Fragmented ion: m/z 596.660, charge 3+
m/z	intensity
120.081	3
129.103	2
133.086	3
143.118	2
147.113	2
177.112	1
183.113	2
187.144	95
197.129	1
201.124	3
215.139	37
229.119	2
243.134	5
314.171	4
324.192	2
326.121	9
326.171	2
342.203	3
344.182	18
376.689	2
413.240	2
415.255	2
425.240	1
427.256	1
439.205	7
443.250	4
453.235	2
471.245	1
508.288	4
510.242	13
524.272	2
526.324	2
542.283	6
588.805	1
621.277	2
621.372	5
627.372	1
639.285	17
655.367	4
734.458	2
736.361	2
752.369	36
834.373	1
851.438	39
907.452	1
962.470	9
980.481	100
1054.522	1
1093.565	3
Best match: SKPSPPPSEFLLSVFR 90%
Modifications: none; Theoretical neutral mass: 1786.9618 Da; Matched intensity: 3%; Bond coverage: 4 of 15; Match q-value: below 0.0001; From protein: Glyco-gag polyprotein (A0A068F126); Order not shown by the fragments: S1-E9, S13-R16
Fragment annotation: y4 at 508.288; y5 at 621.372; y6 at 734.458; b9 at 907.452; b10 at 1054.522; immonium F at 120.081

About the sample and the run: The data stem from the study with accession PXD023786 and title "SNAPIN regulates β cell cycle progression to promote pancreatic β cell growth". The sample comes from Mus musculus. Recorded for this sample: strain: Min6; material: pancreatic beta cell line cells; treatment: anti-Flag pull-down; extract: Flag immunoprecipitation eluate. Cleaved with trypsin. MS instrument: Orbitrap Fusion Lumos | fragmentation: HCD.